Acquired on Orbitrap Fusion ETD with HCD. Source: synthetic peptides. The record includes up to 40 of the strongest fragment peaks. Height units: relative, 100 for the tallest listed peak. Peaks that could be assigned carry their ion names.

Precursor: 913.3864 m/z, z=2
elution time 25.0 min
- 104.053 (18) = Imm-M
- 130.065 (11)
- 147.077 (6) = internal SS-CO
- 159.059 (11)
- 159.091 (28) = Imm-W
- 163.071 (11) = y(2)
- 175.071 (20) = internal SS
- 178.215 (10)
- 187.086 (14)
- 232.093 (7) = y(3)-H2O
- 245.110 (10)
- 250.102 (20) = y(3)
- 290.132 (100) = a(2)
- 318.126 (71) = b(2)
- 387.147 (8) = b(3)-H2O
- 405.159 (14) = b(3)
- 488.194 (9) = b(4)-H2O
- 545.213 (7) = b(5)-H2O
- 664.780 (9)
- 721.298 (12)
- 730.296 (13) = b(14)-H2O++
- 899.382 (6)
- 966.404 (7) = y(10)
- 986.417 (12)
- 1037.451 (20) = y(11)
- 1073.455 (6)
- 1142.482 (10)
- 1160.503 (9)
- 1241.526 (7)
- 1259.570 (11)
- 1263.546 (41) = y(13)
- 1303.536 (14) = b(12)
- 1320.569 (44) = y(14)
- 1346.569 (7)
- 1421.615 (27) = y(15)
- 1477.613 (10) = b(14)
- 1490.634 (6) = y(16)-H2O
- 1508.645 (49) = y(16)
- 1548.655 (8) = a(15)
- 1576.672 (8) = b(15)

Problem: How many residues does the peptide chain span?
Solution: The peptide is 18 residues long.

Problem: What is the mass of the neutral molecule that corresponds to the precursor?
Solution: 1824.758 Da, from (m/z − 1.00728) × 2.

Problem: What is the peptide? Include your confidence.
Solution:
1. MWSTGPEARDGDSSVSSG, probability 99%

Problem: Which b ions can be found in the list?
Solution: b2, b3, b12, b14 and b15.

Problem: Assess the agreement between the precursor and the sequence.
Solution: Calculated m/z: 913.3865; error: -0.1 ppm.